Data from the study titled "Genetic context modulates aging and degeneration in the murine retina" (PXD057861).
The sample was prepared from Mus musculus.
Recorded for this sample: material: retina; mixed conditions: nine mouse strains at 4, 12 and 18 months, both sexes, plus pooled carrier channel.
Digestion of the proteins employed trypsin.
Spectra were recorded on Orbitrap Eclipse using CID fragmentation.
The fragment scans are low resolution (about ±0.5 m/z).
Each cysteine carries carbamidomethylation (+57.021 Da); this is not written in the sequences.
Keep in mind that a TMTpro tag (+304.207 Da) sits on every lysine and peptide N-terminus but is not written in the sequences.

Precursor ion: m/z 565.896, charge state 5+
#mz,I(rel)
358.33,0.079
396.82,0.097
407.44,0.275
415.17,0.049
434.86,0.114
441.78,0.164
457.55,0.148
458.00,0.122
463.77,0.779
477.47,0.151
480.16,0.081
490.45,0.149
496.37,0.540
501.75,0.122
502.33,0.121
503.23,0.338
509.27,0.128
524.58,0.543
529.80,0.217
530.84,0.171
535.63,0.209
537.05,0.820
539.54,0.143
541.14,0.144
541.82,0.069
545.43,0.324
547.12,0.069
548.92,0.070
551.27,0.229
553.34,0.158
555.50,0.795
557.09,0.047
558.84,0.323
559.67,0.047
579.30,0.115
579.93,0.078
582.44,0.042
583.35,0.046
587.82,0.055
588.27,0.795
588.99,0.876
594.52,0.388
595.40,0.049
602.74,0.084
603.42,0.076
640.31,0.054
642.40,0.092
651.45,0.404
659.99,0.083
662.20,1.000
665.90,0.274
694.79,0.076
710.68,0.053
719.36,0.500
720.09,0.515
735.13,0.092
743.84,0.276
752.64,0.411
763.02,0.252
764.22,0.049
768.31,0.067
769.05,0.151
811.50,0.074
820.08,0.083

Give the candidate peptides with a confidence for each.
GDYKDNSDFGAPHPQVQSVR, probability 0.99

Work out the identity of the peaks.
407.44 y7++; 441.78 y12+++; 480.16 y13+++; 537.05 b4++; 588.27 y5 or y11++; 594.52 b5++; 640.31 b3; 651.45 b6++; 662.20 y12++; 719.36 y13++; 752.64 b8++; 763.02 y14++; 820.08 y15++

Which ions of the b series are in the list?
b3, b4, b5, b6 and b8.

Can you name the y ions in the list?
y7, y12, y13, y14 and y15.

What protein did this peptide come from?
Beta-crystallin B2 (Crybb2, P62696), residues 169 to 188.

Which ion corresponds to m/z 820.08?
m/z: 820.08 | Ion: y15++ | Description: the last 15 residues (NSDFGAPHPQVQSVR), charge 2+